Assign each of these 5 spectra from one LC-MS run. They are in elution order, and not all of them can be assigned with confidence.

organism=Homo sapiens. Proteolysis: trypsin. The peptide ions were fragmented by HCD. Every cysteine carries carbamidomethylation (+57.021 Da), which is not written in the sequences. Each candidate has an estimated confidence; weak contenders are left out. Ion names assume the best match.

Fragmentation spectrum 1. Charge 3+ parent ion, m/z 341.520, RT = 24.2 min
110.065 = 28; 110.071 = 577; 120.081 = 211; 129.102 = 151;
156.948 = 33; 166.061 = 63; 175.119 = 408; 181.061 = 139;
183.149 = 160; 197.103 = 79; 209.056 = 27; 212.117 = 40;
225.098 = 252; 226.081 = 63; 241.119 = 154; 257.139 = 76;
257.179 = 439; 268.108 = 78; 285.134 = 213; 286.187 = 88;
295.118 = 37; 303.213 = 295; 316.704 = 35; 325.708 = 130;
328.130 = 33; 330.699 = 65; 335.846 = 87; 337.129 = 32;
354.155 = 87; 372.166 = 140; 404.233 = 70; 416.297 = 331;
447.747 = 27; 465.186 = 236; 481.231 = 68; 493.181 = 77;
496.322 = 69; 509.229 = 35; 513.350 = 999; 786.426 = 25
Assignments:
110.071  imm. H
120.081  imm. F
175.119  y1
209.056  b2-NH3
226.081  b2
257.139  internal FH-CO
257.179  y4++
285.134  internal FH
286.187  y2-NH3
303.213  y2
325.708  y5++
335.846  p-NH3+++
416.297  y3
447.747  y7-NH3++
493.181  b4-NH3
496.322  y4-NH3
513.350  y4
Top candidate: (pyro)-QNFHPLKR (90%)

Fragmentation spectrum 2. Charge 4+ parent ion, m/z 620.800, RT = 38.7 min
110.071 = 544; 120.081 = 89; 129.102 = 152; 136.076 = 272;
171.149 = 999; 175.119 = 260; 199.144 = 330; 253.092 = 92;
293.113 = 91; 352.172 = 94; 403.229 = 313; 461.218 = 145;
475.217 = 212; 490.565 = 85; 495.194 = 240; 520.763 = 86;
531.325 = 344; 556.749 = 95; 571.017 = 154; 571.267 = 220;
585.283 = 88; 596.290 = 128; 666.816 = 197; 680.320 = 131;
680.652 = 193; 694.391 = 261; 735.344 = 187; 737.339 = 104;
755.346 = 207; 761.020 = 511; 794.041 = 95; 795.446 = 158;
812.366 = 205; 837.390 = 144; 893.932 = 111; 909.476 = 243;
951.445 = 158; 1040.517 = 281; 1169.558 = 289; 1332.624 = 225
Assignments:
110.071  imm. H
120.081  imm. F
136.076  imm. Y
171.149  a2
175.119  y1
199.144  b2
253.092  internal HD
293.113  internal YE
403.229  y3
490.565  y11+++
520.763  y8++
531.325  y4
571.017  y19++++
571.267  y19++++ isotope
585.283  y9++
596.290  y14+++
666.816  y10++
680.320  y16+++
680.652  y16+++ isotope
694.391  y5
735.344  y11++
737.339  y18+++
761.020  y19+++
794.041  y20+++
837.390  y13++
893.932  y14++
909.476  y7
951.445  y15++
1040.517  y8
1169.558  y9
1332.624  y10
Top candidate: VVAGNHDIGFHYEMNTYKVER via the M+1 peak (75%); else VVAGN(deam)HDIGFHYEMNTYKVER (15%)

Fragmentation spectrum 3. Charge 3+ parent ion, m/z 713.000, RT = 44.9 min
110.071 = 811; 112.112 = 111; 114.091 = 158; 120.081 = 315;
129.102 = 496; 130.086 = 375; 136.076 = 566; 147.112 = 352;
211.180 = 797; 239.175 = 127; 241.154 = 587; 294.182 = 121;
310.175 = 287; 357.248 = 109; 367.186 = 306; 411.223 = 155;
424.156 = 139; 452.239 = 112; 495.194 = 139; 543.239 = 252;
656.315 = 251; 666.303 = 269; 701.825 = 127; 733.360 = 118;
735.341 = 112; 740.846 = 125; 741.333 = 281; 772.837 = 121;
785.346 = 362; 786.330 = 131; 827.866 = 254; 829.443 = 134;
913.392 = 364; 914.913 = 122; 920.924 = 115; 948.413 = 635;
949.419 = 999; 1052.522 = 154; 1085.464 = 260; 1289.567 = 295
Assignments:
110.071  imm. H
114.091  a1
120.081  imm. F
129.102  y1-H2O
130.086  y1-NH3
136.076  imm. Y
147.112  y1
241.154  b2
294.182  b3-H2O
310.175  y2
411.223  y3
424.156  internal YEM
543.239  y8++
656.315  y5
701.825  y11++
735.341  b7
741.333  b13++
785.346  y6
827.866  y13++
913.392  y15++
948.413  y7
1052.522  b10
1085.464  y8
1289.567  y10
Top candidate: (ac)-VVAGNHDIGFHYEMNTYK (99%)

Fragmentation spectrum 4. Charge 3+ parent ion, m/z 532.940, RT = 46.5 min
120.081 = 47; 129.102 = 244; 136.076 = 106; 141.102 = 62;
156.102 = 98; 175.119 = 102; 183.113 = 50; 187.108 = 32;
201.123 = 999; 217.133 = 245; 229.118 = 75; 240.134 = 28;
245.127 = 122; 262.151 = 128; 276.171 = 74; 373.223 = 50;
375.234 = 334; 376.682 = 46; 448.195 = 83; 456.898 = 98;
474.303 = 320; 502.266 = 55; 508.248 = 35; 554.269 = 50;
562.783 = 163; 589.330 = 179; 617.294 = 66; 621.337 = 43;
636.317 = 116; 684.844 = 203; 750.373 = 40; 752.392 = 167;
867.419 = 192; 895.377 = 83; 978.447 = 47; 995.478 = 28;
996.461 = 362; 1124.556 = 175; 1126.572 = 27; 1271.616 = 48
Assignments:
120.081  imm. F
136.076  imm. Y
175.119  y1
201.123  a2
229.118  b2
245.127  y2-NH3
262.151  y2
276.171  internal FK
373.223  internal PFK
375.234  y3
456.898  y11+++
474.303  y4
502.266  internal PFKE
554.269  y9-NH3++
562.783  y9++
589.330  y5
617.294  internal PFKEN(deam)
636.317  y10++
684.844  y11++
752.392  y6
867.419  y7
978.447  y8-H2O
996.461  y8
1124.556  y9
1271.616  y10
Top candidate: DIPFKEN(deam)YDVLSR (90%)

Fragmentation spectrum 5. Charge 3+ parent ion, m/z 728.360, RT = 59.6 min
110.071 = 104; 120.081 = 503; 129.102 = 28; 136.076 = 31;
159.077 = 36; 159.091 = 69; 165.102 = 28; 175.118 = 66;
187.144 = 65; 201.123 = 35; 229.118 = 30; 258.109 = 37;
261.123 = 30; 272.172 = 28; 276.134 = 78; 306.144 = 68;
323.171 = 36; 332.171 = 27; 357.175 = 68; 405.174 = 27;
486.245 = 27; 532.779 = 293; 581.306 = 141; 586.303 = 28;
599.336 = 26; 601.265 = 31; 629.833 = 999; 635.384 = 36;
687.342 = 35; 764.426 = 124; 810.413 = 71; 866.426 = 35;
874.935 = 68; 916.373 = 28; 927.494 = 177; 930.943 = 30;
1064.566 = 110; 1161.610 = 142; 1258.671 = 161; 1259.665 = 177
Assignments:
110.071  imm. H
120.081  imm. F
136.076  imm. Y
159.077  b2
175.118  y1
201.123  internal SL
229.118  internal EV
258.109  internal QE
276.134  internal FQ
306.144  b3
332.171  internal PPH
357.175  internal QEV
405.174  internal FQE
532.779  y8++
581.306  y9++
629.833  y10++
635.384  y5
687.342  y11++
764.426  y6
810.413  y13++
866.426  y14-NH3++
874.935  y14++
927.494  y7
1161.610  y9
1258.671  y10
1259.665  y10 isotope
Top candidate: TGFQEVFDPPHYELFSLR via the M+1 peak (90%)